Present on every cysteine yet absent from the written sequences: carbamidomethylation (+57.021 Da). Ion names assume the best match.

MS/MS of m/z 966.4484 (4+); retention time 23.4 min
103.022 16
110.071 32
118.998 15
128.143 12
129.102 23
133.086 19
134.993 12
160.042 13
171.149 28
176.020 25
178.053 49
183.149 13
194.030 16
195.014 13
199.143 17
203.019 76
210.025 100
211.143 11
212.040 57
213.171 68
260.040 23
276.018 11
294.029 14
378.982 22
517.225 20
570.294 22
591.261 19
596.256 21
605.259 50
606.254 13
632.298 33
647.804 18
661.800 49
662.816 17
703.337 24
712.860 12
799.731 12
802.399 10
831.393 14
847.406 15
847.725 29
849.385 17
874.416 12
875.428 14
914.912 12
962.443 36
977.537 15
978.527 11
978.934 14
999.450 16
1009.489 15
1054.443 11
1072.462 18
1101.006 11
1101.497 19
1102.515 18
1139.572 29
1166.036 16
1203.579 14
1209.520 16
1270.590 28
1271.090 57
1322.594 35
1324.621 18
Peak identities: 517.225: y5 | 1139.572: y11 | 570.294: y11++ | 849.385: y19++ | 914.912: y20++ +M | 978.934: y22++ +GA | 1101.497: y25++ +GST | 1166.036: y26++ +E | 1271.090: y28++ +PL | 847.725: y28+++ | 1072.462: b9 | 1209.520: b10 +H | 605.259: b10++ | 1322.594: b11 +L | 661.800: b11++ | 831.393: b14++ +PLE | 1054.443: b9-H2O | 596.256: b10-H2O++ | 110.071: Imm-H
First choice: MCSLHDQLSHLPLEGSTGAMGGGSN[Deamidated]GGAPPKRGSPGSEQ
Confidence in the match: 65%
Other contenders: MCSLHDQLSHLPLEGSTGAMGGGSNGGAPPKRGSPGSEQ at M+1 (confidence 10%)

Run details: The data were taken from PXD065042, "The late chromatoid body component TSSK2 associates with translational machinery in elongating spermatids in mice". The biological material was derived from Mus musculus. Sample conditions: strain: C57BL/6; material: testis lysate; treatment: anti-TSSK2 immunoprecipitation; extract: co-immunoprecipitation on Protein G beads. Proteolysis: trypsin. The spectra come from Q Exactive HF, and fragmentation was by HCD.